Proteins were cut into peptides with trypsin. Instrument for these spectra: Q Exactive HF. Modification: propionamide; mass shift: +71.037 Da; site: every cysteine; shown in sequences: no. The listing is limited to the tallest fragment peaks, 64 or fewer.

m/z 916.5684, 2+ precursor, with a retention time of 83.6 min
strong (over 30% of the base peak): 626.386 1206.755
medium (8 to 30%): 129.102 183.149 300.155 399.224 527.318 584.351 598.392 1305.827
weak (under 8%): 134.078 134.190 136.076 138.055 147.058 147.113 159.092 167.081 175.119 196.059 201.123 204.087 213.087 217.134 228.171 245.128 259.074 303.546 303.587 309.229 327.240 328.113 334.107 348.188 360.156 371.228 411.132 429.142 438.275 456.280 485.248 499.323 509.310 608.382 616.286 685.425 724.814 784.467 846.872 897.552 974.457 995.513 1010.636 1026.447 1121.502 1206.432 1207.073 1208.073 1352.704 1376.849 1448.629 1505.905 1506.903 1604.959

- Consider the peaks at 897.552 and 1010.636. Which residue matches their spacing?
  The observed gap, 113.084, agrees with the residue mass of leucine or isoleucine (L/I), 113.084.

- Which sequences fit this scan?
  #1 KVVEAVPVLLSIPGLAAR	almost certain, 99%

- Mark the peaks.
  175.12 → y1
201.12 → LS internal
228.17 → b2
300.16 → VEA internal
309.23 → b3-H2O
327.24 → b3
399.22 → VVEA internal
438.28 → b4-H2O
456.28 → b4
499.32 → a5
509.31 → b5-H2O
527.32 → b5
584.35 → y6
598.39 → a6
608.38 → b6-H2O
626.39 → b6
784.47 → y8
897.55 → y9
1010.64 → y10
1206.76 → y12
1305.83 → y13
1376.85 → y14
1505.91 → y15
1506.90 → y15 isotope
1604.96 → y16
Probable second peptide in the scan: EM[+15.9949]TCFPDFPFPDDFPNFMHNSK (3+), giving y1 147.11, y3 348.19, y4 485.25, y5 616.29, y8 974.46, y12 1448.63